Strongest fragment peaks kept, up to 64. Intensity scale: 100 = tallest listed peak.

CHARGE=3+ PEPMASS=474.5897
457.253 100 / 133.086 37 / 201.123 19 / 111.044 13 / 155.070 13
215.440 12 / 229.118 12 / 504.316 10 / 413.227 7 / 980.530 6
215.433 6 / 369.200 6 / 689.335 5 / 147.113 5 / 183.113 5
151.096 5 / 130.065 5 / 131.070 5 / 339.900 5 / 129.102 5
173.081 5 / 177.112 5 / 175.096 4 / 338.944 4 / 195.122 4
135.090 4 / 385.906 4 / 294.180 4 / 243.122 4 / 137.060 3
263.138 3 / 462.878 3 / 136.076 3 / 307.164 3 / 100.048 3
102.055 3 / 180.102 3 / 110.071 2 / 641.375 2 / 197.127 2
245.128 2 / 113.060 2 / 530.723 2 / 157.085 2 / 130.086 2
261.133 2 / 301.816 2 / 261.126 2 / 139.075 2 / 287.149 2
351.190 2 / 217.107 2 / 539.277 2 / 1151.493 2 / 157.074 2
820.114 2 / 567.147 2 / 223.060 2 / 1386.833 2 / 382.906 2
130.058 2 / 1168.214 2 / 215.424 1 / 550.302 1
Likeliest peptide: VEVNGPNAHPLFK (confidence 0.99)
Precursor mass error: +0.7 ppm; Intensity explained: 18%; Bond coverage: 6 of 12; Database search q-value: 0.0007; Residues the ladder does not order: V1-E2, V3-N4, G5-A8, P10-L11
Peak identities:
457.253 100 <?> / 133.086 37 <?> / 201.123 19 <a2> / 111.044 13 <?> / 155.070 13 <?>
215.440 12 <?> / 229.118 12 <b2> / 504.316 10 <y4> / 413.227 7 <?> / 980.530 6 <y9>
215.433 6 <?> / 369.200 6 <?> / 689.335 5 <?> / 147.113 5 <y1> / 183.113 5 <?>
151.096 5 <?> / 130.065 5 <?> / 131.070 5 <?> / 339.900 5 <?> / 129.102 5 <y1-18>
173.081 5 <?> / 177.112 5 <?> / 175.096 4 <?> / 338.944 4 <?> / 195.122 4 <?>
135.090 4 <?> / 385.906 4 <?> / 294.180 4 <y2> / 243.122 4 <?> / 137.060 3 <?>
263.138 3 <?> / 462.878 3 <?> / 136.076 3 <?> / 307.164 3 <?> / 100.048 3 <?>
102.055 3 <imm(E)> / 180.102 3 <?> / 110.071 2 <imm(H)> / 641.375 2 <y5> / 197.127 2 <?>
245.128 2 <?> / 113.060 2 <?> / 530.723 2 <?> / 157.085 2 <?> / 130.086 2 <y1-17>
261.133 2 <?> / 301.816 2 <?> / 261.126 2 <?> / 139.075 2 <?> / 287.149 2 <?>
351.190 2 <?> / 217.107 2 <?> / 539.277 2 <y10-17^2+> / 1151.493 2 <?> / 157.074 2 <?>
820.114 2 <?> / 567.147 2 <?> / 223.060 2 <?> / 1386.833 2 <?> / 382.906 2 <?>
130.058 2 <?> / 1168.214 2 <?> / 215.424 1 <?> / 550.302 1 <?>

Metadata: Origin (species): Synechocystis sp. PCC 6803. The study combined ribosome profiling and deep proteomics to identify nested genes in the cyanobacterium Synechocystis sp. PCC 6803. FLAG-tagged proteins, including nested-gene products and their host-gene products, with sfGFP-FLAG as control, were expressed from a rhamnose-inducible plasmid and subjected to anti-FLAG co-immunoprecipitation in triplicate. Sample details: strain: PCC 6803 wild type; material: cells; genotype: wild type carrying rhamnose-inducible FLAG-tagged protein plasmid; medium: CD medium, high-density cultivation; time: 24 h after rhamnose induction; extract: anti-FLAG co-immunoprecipitation eluate. Proteolysis: trypsin. Instrument = Q Exactive HF. The peak lists were processed by MaxQuant, which moves fragments of known charge to their 1+ m/z.